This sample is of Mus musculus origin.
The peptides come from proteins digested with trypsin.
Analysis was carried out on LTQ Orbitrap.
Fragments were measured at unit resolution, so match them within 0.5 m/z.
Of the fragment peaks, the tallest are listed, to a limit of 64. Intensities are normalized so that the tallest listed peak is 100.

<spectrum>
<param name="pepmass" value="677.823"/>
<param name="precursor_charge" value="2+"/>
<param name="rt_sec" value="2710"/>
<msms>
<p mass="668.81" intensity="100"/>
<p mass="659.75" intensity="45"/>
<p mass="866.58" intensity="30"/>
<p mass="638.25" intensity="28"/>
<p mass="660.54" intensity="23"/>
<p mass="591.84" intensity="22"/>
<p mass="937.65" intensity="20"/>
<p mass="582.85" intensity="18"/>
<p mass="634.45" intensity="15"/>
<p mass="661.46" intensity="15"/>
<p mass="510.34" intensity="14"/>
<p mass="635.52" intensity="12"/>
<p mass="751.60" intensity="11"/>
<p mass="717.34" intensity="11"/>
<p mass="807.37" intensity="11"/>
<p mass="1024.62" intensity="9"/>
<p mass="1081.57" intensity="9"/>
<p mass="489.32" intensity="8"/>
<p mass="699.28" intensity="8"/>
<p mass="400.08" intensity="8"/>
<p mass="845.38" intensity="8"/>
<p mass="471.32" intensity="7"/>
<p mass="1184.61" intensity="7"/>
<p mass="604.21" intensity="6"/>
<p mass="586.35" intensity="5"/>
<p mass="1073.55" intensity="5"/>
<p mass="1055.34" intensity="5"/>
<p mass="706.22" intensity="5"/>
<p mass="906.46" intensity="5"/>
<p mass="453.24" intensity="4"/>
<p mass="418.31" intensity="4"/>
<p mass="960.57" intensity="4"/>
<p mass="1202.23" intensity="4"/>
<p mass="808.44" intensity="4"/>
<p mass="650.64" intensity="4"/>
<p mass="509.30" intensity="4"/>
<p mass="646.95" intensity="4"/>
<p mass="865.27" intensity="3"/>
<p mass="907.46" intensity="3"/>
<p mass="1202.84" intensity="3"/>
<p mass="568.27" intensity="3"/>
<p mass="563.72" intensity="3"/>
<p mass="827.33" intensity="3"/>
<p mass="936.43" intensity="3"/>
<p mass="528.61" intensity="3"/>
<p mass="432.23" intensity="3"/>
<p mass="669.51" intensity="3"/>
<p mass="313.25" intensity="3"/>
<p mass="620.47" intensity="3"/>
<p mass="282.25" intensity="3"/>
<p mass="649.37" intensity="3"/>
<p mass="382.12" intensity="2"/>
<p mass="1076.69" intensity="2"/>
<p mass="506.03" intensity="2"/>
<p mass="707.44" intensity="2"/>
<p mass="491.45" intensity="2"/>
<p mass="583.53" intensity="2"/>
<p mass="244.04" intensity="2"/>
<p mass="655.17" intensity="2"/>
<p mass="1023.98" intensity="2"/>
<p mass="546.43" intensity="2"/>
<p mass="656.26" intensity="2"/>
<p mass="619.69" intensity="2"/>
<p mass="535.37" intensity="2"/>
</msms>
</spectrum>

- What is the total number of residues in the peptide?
  13 residues in total.

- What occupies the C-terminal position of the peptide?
  K = lysine.

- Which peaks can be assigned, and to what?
  282.25 (y2) | 313.25 (b4-H2O) | 400.08 (b5-H2O) | 418.31 (b5) | 471.32 (b6-H2O) | 489.32 (b6) | 510.34 (y4) | 582.85 (y11-H2O++) | 586.35 (b7-H2O) | 591.84 (y11++) | 604.21 (b7) | 620.47 (y5-H2O) | 638.25 (y5) | 649.37 (y12++) | 668.81 (precursor-H2O++) | 699.28 (b8-H2O) | 717.34 (b8) | 751.60 (y6) | 827.33 (b9-H2O) | 845.38 (b9) | 866.58 (y7) | 937.65 (y8) | 960.57 (b10) | 1024.62 (y9) | 1073.55 (b11) | 1081.57 (y10) | 1184.61 (b12-H2O)

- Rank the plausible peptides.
  GDTGSADIQDLEK[+6.0201]
ID confidence: confident, 99%

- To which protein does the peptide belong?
  Signal recognition particle receptor subunit beta (Srprb, P47758), residues 251 to 263.